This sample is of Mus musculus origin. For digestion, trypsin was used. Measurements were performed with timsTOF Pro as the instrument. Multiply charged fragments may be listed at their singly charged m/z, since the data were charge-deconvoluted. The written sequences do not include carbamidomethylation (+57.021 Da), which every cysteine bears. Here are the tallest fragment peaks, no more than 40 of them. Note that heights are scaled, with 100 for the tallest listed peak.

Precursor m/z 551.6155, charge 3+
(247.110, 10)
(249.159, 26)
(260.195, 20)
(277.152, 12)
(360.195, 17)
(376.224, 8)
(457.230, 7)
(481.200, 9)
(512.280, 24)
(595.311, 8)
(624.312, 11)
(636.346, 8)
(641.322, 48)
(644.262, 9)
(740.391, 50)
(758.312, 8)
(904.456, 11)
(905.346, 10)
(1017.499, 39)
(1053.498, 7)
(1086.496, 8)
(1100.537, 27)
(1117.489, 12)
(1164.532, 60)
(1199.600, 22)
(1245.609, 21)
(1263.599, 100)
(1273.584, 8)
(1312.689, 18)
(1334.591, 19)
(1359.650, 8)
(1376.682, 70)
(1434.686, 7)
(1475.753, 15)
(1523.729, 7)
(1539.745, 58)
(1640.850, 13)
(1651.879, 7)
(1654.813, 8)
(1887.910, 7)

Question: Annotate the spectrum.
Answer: 260.195 -> y2, 512.280 -> y4, 641.322 -> y5, 740.391 -> y6, 1017.499 -> y8, 1164.532 -> y9, 1263.599 -> y10, 1376.682 -> y11, 1539.745 -> y12, 277.152 -> b2, 636.346 -> b5, 1100.537 -> y9-CH4SO, 1199.600 -> y10-CH4SO, 1312.689 -> y11-CH4SO, 1359.650 -> y11-NH3, 1475.753 -> y12-CH4SO, 249.159 -> a2, 247.110 -> int(VM[Oxidation]), 360.195 -> int(IVM[Oxidation]), 376.224 -> int(YIV), 481.200 -> int(VEHD)

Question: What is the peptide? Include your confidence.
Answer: IYIVM[Oxidation]NYVEHDLK (99%)

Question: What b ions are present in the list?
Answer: b2 and b5.

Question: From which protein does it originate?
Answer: Cyclin-dependent kinase 11B (Cdk11b, P24788), residues 501 to 513.